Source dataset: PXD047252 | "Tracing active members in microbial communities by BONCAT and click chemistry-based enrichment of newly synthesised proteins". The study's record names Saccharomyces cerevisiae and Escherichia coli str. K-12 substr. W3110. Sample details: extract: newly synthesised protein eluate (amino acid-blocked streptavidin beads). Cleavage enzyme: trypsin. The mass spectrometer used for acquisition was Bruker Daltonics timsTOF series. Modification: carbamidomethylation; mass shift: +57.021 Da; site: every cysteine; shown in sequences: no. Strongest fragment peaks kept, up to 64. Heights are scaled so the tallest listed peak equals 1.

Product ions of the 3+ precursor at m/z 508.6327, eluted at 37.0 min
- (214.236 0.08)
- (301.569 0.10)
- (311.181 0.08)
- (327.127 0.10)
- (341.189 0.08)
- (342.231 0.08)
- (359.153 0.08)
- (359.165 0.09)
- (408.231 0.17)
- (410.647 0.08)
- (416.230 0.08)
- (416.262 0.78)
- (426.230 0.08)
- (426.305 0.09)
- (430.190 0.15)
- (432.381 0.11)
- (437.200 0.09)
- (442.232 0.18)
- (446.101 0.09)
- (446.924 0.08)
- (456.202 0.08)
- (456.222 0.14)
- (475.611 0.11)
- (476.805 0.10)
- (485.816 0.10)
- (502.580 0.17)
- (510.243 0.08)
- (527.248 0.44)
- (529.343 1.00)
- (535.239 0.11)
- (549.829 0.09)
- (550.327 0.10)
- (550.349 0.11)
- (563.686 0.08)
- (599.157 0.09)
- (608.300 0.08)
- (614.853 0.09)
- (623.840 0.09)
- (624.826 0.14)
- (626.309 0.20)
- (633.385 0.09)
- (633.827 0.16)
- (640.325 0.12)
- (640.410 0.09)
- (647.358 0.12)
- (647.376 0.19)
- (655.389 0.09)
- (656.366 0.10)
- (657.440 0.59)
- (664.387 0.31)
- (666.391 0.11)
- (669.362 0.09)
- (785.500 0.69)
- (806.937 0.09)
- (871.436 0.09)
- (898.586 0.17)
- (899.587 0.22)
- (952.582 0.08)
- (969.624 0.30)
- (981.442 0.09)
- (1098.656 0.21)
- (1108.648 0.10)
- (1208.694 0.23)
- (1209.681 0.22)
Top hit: VPTQEAIQKLVAAR
Probability: 99%
Next best: none found
Mods: none
Mass error: -4.5 ppm
Matched intensity: 65%
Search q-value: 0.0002
Species: Escherichia coli
Precursor neutral mass: 1522.876 Da
Specificity: one end was not made by the enzyme
Residues the ladder does not order: T3-Q4, V11-R14
Fragment assignments:
416.262: y4+
529.343: y5+
657.440: y6+
785.500: y7+
898.586: y8+
969.624: y9+
1098.656: y10+
549.829: y10++
664.387: y12++
475.611: y13+++
426.230: b4+
626.309: b6+
1108.648: b10+
640.410: y6-NH3+
952.582: y9-NH3+
476.805: y9-NH3++
1208.694: y11-H2O+
1209.681: y11-NH3+
655.389: y12-H2O++
408.231: b4-H2O+
608.300: b6-H2O+
666.391: b13-H2O++
359.153: int. TQE
430.190: int. TQEA
442.232: int. QEAI
527.248: int. PTQEA
640.325: int. PTQEAI
550.327: y10++ 13C